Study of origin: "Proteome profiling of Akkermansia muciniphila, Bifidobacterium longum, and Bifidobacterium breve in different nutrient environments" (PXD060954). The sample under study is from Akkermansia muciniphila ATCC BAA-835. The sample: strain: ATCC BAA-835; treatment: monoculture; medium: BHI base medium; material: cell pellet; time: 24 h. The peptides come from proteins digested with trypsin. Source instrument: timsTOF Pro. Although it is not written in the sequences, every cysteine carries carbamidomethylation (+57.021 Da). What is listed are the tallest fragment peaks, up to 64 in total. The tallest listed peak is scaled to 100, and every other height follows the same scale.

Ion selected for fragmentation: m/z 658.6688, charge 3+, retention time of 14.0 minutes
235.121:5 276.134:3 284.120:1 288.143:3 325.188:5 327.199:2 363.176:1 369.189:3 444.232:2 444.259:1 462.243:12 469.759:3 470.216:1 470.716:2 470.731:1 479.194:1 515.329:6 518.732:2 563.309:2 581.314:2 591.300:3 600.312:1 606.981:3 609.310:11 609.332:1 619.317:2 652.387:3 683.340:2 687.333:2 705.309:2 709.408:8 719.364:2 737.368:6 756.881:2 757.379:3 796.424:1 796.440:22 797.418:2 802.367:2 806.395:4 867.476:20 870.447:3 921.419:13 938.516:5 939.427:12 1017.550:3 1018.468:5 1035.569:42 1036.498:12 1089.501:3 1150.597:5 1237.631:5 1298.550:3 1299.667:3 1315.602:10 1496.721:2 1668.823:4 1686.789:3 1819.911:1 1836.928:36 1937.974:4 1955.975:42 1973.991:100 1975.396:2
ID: HPAGVFQSDPAASGHNLLR
Assignment confidence: firm
Runners-up: nothing close
Modified residues: none
Theoretical neutral mass: 1972.9868 Da
Error: -1.1 ppm
Intensity explained: 82%
Bond coverage: 16 of 18
Organism: Akkermansia muciniphila
Neutral mass: 1972.985 Da
Explained peaks: b2 at 235.121, int. FQ at 276.134, b3-H2O at 288.143, int. PAGV at 325.188, b4 at 363.176, b7++ at 369.189, b5-H2O at 444.232, b5 at 462.243, y9++ at 469.759, b9++ at 470.216, b9++ iso1 at 470.716, y4 at 515.329, a6 at 581.314, b6-H2O at 591.300, int. PAGVFQ at 600.312, b6 at 609.310, y12++ at 619.317, y5 at 652.387, y13++ at 683.340, y6 at 709.408, b7-H2O at 719.364, b7 at 737.368, y14++ at 756.881, y14++ iso1 at 757.379, y7 at 796.440, y15-H2O++ at 797.418, b8-H2O at 806.395, y8 at 867.476, y17++ at 870.447, b9-H2O at 921.419, y9 at 938.516, b9 at 939.427, y10-H2O at 1017.550, b10-H2O at 1018.468, y10 at 1035.569, b10 at 1036.498, b11-H2O at 1089.501, y11 at 1150.597, y12 at 1237.631, y16 at 1668.823, b17 at 1686.789, y18-NH3 at 1819.911, y18 at 1836.928, p at 1973.991